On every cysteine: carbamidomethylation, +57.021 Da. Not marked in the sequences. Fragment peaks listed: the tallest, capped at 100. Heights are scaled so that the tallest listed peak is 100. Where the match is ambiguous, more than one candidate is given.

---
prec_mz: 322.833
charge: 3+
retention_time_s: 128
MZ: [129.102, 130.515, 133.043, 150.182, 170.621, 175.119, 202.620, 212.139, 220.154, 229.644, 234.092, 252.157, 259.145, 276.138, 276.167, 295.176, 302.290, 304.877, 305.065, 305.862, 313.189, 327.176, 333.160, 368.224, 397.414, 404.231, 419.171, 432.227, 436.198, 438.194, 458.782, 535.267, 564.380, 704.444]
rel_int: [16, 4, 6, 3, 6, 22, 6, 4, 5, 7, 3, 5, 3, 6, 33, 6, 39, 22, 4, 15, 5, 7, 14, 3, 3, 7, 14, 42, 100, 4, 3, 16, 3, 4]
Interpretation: M(+15.99)KGVVCTR
Posterior probability: 0.99
Could also be: n/a
Calculated monoisotopic mass: 965.4787 Da
Backbone bonds with an ion: 6 of 7
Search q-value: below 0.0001
Protein match: Myelin P2 protein (PMP2, P02689)
Residues: 120-127
Observed mass: 965.477 Da
Identified fragments:
m/z 133.04: imm(C(cam))
m/z 175.12: y_1
m/z 212.14: b_2-CH4SO
m/z 276.14: b_2
m/z 276.17: y_2
m/z 333.16: b_3
m/z 404.23: a_4
m/z 419.17: y_3-NH3
m/z 432.23: b_4
m/z 436.20: y_3
m/z 535.27: y_4

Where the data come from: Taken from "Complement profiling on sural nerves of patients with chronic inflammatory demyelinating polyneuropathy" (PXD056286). The sample analysed here came from Homo sapiens. Experimental condition: material: sural nerve. The enzyme used for digestion was trypsin. The instrument was Q Exactive HF, and the fragmentation method was HCD.